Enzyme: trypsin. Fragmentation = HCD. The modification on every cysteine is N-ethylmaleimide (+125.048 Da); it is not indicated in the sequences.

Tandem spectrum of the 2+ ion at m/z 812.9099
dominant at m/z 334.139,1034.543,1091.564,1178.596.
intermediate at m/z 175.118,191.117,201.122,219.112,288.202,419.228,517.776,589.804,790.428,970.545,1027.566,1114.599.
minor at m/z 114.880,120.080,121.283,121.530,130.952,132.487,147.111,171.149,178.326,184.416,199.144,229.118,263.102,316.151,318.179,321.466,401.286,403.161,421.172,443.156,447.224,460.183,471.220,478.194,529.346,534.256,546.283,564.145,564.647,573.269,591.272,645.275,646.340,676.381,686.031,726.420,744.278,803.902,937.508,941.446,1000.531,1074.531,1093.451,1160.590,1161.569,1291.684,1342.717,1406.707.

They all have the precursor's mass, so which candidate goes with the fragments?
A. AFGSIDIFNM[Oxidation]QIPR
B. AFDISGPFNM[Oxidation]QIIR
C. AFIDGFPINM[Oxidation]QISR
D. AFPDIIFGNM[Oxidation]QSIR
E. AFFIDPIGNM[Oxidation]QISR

Candidate B. Matches among the b and y ions: 6 for A, 20 for B, 6 for C, 4 for D and 3 for E.

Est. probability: 0.99
Peak identities: {"immonium F": 120.080, "y1": 175.118, "a2": 191.117, "int(IS)": 201.122, "b2": 219.112, "int(DI)": 229.118, "int(FD)": 263.102, "y2": 288.202, "int(DIS)": 316.151, "b3": 334.139, "y3": 401.286, "a4": 419.228, "b4": 447.224, "y8²⁺": 517.776, "y4": 529.346, "b5": 534.256, "y9²⁺": 546.283, "b6-H2O": 573.269, "y10²⁺": 589.804, "b6": 591.272, "y11²⁺": 646.340, "y5": 676.381, "y6-CH4SO": 726.420, "y6": 790.428, "p-H2O²⁺": 803.902, "y8-CH4SO": 970.545, "y9-CH4SO": 1027.566, "y8": 1034.543, "y9-NH3": 1074.531, "y9": 1091.564, "y10-CH4SO": 1114.599, "y10-H2O": 1160.590, "y10-NH3": 1161.569, "y10": 1178.596, "y11": 1291.684, "y12-CH4SO": 1342.717, "y12": 1406.707}